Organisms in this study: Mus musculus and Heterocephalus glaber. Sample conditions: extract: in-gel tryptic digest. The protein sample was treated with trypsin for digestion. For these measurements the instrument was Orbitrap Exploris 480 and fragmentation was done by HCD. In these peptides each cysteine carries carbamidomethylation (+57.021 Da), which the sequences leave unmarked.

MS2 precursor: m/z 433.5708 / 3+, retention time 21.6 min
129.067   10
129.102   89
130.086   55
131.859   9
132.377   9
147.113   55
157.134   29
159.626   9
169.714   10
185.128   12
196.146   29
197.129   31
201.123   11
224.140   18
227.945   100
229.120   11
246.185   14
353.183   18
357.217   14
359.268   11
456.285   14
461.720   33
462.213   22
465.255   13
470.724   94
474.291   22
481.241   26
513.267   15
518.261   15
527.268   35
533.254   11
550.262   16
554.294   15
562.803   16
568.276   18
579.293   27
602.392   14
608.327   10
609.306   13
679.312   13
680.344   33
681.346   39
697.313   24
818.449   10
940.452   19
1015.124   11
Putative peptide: QLEQSE(-18.01)KDLVK
P(correct): 0.40
Next best: QLEQS(-18.01)EKDLVK - 0.30; QLE(-18.01)QSEKDLVK - 0.15
Fragment ions (best match): [(129.102, "y1-H2O"), (130.086, "y1-NH3"), (147.113, "y1"), (201.123, "internal DL-CO"), (224.140, "b2-H2O"), (229.120, "internal DL"), (246.185, "y2"), (353.183, "b3-H2O"), (357.217, "y6++"), (359.268, "y3"), (456.285, "y4-H2O"), (461.720, "b8-H2O++"), (462.213, "b8-NH3++"), (470.724, "b8++"), (474.291, "y4"), (481.241, "b4-H2O"), (518.261, "b9-H2O++"), (527.268, "b9++"), (568.276, "b5-H2O"), (602.392, "y5"), (679.312, "b6-H2O"), (697.313, "b6"), (940.452, "b8")]